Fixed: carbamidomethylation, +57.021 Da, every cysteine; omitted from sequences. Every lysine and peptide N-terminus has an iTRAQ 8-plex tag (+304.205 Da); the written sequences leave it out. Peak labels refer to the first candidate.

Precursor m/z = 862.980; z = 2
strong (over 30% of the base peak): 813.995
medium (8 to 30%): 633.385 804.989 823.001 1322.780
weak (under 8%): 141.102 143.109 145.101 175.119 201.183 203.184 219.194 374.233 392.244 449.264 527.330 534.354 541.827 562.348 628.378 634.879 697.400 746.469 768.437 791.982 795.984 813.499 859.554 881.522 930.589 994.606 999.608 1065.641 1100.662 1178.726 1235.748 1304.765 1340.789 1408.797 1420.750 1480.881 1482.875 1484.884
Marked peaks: 175.12 y1 +R, 527.33 y5, 628.38 y6 +T, 392.24 b1 +S, 449.26 b2 +G, 562.35 b3 +L, 633.39 b4 +A, 746.47 b5 +L, 859.55 b6 +L, 930.59 b7 +A, 697.40 y7-H3PO4, 768.44 y8-H3PO4, 881.52 y9-H3PO4, 994.61 y10-H3PO4, 1065.64 y11-H3PO4, 1178.73 y12-H3PO4, 1235.75 y13-H3PO4, 999.61 b8-H3PO4, 1100.66 b9-H3PO4, 534.35 a3, 814.00 precursor-H3PO4^2
Best candidate: SGLALLAS(ph)TPALAR
Est. probability: 90%
Other candidates: SGLALLAST(ph)PALAR [5%]
Formula: C66[13C]7H130N20[15N]O24P
Monoisotopic mass: 1723.9540 Da
Matched intensity: 70%
Backbone bonds with an ion: 10 of 13
Residues whose order the peaks leave open: P10-A13

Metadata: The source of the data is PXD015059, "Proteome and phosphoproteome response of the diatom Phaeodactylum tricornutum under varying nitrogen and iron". The biological material was derived from Phaeodactylum tricornutum. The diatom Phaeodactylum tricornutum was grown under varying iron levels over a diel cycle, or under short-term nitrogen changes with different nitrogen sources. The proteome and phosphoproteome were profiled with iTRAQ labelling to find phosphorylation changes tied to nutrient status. Recorded for this sample: material: cells; fraction: fraction 1. Instrument = LTQ Orbitrap Velos.